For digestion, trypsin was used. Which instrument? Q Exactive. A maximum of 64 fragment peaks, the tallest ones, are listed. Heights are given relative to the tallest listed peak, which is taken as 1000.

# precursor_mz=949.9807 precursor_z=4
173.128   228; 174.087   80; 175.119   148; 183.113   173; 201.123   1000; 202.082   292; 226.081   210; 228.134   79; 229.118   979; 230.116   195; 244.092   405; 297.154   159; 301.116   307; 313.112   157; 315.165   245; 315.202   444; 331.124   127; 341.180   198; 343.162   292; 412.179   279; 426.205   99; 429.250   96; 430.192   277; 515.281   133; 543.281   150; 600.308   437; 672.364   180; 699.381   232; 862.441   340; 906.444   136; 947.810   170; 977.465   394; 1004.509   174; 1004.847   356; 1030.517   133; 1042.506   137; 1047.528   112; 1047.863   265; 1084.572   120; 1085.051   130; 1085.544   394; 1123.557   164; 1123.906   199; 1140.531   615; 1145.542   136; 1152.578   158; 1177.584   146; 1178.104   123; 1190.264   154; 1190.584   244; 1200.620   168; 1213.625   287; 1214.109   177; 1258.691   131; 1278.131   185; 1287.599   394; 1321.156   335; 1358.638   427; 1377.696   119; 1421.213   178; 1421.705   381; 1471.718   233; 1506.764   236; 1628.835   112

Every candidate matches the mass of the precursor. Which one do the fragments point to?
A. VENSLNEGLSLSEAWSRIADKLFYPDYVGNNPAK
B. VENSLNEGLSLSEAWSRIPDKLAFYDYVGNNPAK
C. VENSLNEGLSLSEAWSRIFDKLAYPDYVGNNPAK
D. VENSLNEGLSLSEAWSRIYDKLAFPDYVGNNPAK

B fits best. The counts of b and y ions that match are 22 for A, 26 for B, 23 for C and 22 for D.

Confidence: 90%
Marked peaks:
NS-CO internal 174.087
a2 201.123
NS internal 202.082
EN-H2O internal 226.081
LN internal 228.134
b2 229.118
EN internal 244.092
NEG internal 301.116
ENS-H2O internal 313.112
a3 315.165
y3 315.202
ENS internal 331.124
PDK internal 341.180
b3 343.162
b4-H2O 412.179
y4 429.250
b4 430.192
a5 515.281
b5 543.281
y6 600.308
y7 699.381
y8 862.441
y16(2+) 906.444
y25(3+) 947.810
y9 977.465
y27(3+) 1004.509
y27(3+)+i 1004.847
y28(3+) 1047.528
y28(3+)+i 1047.863
y19(2+) 1084.572
b29(3+) 1085.544
b30(3+) 1123.557
y10 1140.531
y20(2+) 1177.584
y32(3+) 1190.264
y11 1287.599
y23(2+) 1321.156
y12 1358.638
y24(2+) 1377.696
y25(2+) 1421.213
y25(2+)+i 1421.705
y13 1471.718